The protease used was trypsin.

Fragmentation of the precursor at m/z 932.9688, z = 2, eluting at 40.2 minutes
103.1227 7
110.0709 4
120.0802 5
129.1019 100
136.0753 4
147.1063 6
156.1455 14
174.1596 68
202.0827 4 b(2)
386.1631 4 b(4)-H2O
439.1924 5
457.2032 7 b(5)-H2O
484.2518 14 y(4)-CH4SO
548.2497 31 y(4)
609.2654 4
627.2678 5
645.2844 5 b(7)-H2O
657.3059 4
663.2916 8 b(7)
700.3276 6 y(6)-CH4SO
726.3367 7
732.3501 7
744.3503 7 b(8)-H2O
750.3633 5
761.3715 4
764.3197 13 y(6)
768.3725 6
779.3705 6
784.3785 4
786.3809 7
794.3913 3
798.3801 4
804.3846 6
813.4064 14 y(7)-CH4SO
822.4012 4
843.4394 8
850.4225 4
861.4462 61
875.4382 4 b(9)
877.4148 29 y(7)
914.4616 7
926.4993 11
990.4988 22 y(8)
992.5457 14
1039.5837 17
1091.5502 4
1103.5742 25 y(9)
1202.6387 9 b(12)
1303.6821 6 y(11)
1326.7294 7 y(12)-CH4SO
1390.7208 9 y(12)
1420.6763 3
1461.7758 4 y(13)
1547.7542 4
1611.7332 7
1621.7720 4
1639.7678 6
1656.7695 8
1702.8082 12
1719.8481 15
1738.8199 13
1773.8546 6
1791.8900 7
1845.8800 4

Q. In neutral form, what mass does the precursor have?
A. The expression (m/z − 1.00728) × 2 evaluates to 1863.923 Da.

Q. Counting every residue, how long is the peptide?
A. It contains 17 residues.

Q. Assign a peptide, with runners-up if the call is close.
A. SNTTASTVLIITDPM[+15.9949]ER
ID confidence: 99%